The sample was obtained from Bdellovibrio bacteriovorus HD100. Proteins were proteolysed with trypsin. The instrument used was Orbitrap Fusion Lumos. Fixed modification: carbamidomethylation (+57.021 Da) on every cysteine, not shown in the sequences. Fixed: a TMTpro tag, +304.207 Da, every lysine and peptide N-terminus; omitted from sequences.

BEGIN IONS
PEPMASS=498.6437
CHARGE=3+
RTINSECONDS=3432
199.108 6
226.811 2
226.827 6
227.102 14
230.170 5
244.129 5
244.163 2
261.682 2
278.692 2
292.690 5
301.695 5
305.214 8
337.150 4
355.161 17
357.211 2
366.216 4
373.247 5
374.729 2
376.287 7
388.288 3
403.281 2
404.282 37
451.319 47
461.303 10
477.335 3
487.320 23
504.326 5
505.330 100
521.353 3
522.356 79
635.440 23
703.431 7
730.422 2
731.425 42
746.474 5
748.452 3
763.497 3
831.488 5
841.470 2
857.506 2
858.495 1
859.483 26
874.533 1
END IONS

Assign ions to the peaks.
451.319,y1 +K
522.356,y2 +A
261.682,y2^2
635.440,y3 +L
763.497,y4 +Q
404.282,b1 +V
505.330,b2 +T
731.425,b4 +PE
859.483,b5 +Q
746.474,y4-NH3
874.533,y5-H2O
487.320,b2-H2O
841.470,b5-H2O
376.287,a1
477.335,a2
703.431,a4
831.488,a5
199.108,internal TP
227.102,internal PE
337.150,internal PEQ-H2O
355.161,internal PEQ
305.214,tag ion

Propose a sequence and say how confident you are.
{"VTPEQLAK": 0.99}

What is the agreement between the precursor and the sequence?
The computed m/z is 498.6443; the error is therefore -1.2 ppm.

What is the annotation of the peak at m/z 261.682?
At m/z 261.682 the ion is y2^2, which denotes the last 2 residues (AK), charge 2+.

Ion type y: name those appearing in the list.
y1, y2, y3 and y4.